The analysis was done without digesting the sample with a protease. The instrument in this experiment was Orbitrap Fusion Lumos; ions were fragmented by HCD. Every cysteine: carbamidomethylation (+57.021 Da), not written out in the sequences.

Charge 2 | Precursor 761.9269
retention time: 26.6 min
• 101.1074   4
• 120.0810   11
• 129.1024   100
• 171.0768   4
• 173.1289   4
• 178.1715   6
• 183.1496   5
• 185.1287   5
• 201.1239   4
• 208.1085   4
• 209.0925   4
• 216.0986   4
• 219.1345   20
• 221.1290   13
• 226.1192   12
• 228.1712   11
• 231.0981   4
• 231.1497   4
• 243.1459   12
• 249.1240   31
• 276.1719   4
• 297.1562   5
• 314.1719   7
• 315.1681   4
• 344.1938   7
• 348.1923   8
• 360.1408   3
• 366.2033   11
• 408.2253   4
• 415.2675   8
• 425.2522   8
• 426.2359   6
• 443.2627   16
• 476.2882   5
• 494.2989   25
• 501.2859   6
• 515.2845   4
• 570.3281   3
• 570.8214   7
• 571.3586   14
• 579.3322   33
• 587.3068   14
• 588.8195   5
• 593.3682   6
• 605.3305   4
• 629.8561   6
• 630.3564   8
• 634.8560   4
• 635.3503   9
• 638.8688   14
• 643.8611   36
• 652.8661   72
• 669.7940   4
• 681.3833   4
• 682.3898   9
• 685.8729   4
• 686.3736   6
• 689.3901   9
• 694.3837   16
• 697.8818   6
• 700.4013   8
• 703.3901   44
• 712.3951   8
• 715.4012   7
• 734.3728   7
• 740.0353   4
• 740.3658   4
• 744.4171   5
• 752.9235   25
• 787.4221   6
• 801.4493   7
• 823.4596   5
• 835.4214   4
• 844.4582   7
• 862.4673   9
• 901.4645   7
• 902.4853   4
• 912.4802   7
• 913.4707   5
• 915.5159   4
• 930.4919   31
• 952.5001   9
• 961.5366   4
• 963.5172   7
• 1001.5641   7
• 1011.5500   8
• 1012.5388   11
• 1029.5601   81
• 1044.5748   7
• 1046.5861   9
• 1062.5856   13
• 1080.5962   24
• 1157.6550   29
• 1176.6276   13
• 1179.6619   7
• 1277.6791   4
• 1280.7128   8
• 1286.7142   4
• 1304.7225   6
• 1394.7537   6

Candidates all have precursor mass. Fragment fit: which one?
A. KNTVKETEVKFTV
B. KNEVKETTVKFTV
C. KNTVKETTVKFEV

Best fit: A
Counting the matched b and y ions gives 25 for A, 16 for B and 18 for C.

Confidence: 99%
Explained peaks: 219.1345 y_2, 366.2033 y_3, 494.2989 y_4, 593.3682 y_5, 823.4596 y_7, 952.5001 y_8, 1080.5962 y_9, 1179.6619 y_10, 1280.7128 y_11, 1394.7537 y_12, 697.8818 y_12(2+), 243.1459 b_2, 344.1938 b_3, 443.2627 b_4, 571.3586 b_5, 700.4013 b_6, 801.4493 b_7, 930.4919 b_8, 1029.5601 b_9, 515.2845 b_9(2+), 1157.6550 b_10, 579.3322 b_10(2+), 1304.7225 b_11, 652.8661 b_11(2+), 703.3901 b_12(2+), 201.1239 y_2-18, 348.1923 y_3-18, 476.2882 y_4-18, 1062.5856 y_9-18, 226.1192 b_2-17, 425.2522 b_4-18, 426.2359 b_4-17, 682.3898 b_6-18, 912.4802 b_8-18, 913.4707 b_8-17, 1011.5500 b_9-18, 1012.5388 b_9-17, 570.3281 b_10-18(2+), 570.8214 b_10-17(2+), 1286.7142 b_11-18, 643.8611 b_11-18(2+), 694.3837 b_12-18(2+), 101.1074 a_1, 415.2675 a_4, 1001.5641 a_9, 752.9235 prec-18(2+), 216.0986 internal NT, 221.1290 internal FT-28, 228.1712 internal VK, 231.0981 internal ET, 249.1240 internal FT, 276.1719 internal KF, 297.1562 internal NTV-18, 315.1681 internal NTV, 360.1408 internal ETE, 120.0810 immonium F